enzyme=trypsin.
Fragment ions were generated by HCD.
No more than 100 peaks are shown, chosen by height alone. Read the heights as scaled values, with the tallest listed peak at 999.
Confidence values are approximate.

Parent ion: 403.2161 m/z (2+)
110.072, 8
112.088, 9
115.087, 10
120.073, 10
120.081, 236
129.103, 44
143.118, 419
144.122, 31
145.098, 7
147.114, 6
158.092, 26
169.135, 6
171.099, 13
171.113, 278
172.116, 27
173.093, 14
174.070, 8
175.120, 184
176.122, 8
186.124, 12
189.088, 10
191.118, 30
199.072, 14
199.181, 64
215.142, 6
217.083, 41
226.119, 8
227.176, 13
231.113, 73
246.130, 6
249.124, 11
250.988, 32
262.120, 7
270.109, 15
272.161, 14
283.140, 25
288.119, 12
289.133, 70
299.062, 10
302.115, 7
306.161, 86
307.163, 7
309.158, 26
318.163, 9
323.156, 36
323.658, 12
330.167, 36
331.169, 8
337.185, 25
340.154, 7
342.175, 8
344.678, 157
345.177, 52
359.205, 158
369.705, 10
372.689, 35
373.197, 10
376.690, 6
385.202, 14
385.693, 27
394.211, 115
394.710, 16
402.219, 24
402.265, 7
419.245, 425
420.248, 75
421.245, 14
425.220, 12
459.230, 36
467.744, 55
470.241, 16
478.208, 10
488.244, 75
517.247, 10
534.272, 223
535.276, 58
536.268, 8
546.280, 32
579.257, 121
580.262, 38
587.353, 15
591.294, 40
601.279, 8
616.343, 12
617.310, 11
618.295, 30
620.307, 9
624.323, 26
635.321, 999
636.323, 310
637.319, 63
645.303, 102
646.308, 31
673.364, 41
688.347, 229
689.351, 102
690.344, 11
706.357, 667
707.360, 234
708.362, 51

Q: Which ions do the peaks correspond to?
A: 175.120 y1 +R, 306.161 y2 +M, 419.245 y3 +I, 534.272 y4 +N[Deamidated], 635.321 y5 +T, 318.163 y5 2+, 706.357 y6 +A, 171.113 b2 +VA, 272.161 b3 +T, 158.092 y1-NH3, 289.133 y2-NH3, 517.247 y4-NH3, 617.310 y5-H2O, 618.295 y5-NH3, 309.158 y5-H2O 2+, 688.347 y6-H2O, 344.678 y6-H2O 2+, 143.118 a2, 394.211 p-H2O 2+, 145.098 internal AT-CO, 173.093 internal AT, 189.088 internal TN[Deamidated]-CO, 199.072 internal TN[Deamidated]-H2O, 217.083 internal TN[Deamidated], 270.109 internal ATN[Deamidated]-H2O, 288.119 internal ATN[Deamidated], 330.167 internal TN[Deamidated]I, 112.088 immonium R-NH3, 144.122 a2 iso1, 172.116 b2 iso1, 176.122 y1 iso1, 307.163 y2 iso1, 331.169 internal TN[Deamidated]I iso1, 345.177 y6-H2O 2+ iso1, 394.710 p-H2O 2+ iso1, 420.248 y3 iso1, 535.276 y4 iso1, 636.323 y5 iso1, 689.351 y6-H2O iso1, 707.360 y6 iso1, 708.362 y6 iso2

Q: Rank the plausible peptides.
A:
1. VATN[Deamidated]IMR (confident)

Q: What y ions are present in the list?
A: y1, y2, y3, y4, y5 and y6.